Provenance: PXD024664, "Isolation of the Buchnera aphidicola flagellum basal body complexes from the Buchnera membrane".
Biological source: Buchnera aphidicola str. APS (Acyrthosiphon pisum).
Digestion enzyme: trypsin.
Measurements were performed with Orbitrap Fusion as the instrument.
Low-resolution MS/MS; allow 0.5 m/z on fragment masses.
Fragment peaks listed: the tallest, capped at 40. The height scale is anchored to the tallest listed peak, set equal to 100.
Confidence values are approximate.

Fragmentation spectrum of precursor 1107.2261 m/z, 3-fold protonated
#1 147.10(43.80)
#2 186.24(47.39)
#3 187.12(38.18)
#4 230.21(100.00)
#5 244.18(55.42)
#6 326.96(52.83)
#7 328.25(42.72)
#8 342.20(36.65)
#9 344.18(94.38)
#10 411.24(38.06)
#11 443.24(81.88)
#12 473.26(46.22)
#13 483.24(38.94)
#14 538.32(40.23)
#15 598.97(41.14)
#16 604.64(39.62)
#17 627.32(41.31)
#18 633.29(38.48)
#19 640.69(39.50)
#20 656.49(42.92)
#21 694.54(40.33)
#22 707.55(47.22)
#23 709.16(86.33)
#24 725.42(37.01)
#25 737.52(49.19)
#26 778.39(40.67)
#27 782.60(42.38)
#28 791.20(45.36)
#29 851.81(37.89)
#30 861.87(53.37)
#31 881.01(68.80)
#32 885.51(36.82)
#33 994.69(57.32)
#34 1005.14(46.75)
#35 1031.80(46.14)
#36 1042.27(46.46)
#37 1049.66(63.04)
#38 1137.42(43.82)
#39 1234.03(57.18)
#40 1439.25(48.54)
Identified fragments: 147.10 [y1], 1005.14 [y17 2+], 1439.25 [y26 2+], 230.21 [b2], 344.18 [b3], 443.24 [b4], 627.32 [b6], 538.32 [b5-H2O]
Leading candidate: TQNVIAVIENTAGQGTNIGYC(+57.02)FEHLSEIIK, 90%
Chemical formula: C145H231N39O48S | Calculated mass: 3318.6554 Da | Precursor mass error: +0.3 ppm | Share of listed intensity explained: 25% | Bonds covered: 6 of 29 | From protein: Probable endonuclease 4 (nfo, P57237) | Residues: 137-166 | Precursor neutral mass: 3318.656 Da